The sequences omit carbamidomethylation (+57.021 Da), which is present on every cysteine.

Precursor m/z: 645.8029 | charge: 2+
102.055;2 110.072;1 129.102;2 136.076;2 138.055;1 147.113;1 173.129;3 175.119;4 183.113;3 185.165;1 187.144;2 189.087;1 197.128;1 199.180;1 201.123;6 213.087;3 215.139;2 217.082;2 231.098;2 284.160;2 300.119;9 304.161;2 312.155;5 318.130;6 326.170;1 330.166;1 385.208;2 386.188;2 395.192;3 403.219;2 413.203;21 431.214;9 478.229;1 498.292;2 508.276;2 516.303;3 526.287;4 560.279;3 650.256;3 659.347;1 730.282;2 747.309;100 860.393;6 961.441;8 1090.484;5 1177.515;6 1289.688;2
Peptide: ISETIPGCEER
Certainty: 0.99
Modified residues: only the fixed ones
Chemical formula: C52H87N15O21S
Precursor error: -0.7 ppm
Cleavages seen: 8 of 10
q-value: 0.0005
Observed mass: 1289.591 Da
Stretches of unproven order: G7-E9
Explained peaks:
175.119	y1+
304.161	y2+
650.256	y5+
747.309	y6+
860.393	y7+
961.441	y8+
1090.484	y9+
1177.515	y10+
201.123	b2+
330.166	b3+
431.214	b4+
730.282	y6-NH3+
183.113	b2-H2O+
312.155	b3-H2O+
413.203	b4-H2O+
526.287	b5-H2O+
173.129	a2+
403.219	a4+
187.144	internal TI-CO
189.087	internal SE-CO
197.128	internal TI-H2O
213.087	internal ET-H2O
215.139	internal TI
217.082	internal SE
231.098	internal ET
300.119	internal SET-H2O
318.130	internal SET
102.055	immonium E

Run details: Sample organism: Nicotiana benthamiana. Experimental condition: material: leaf; extract: streptavidin-enriched biotinylated proteins; treatment: biotin labelling; method: Q Exactive HF, top7; pooled peak list. Digest: trypsin. Note that fragments of known charge are reported as if singly charged.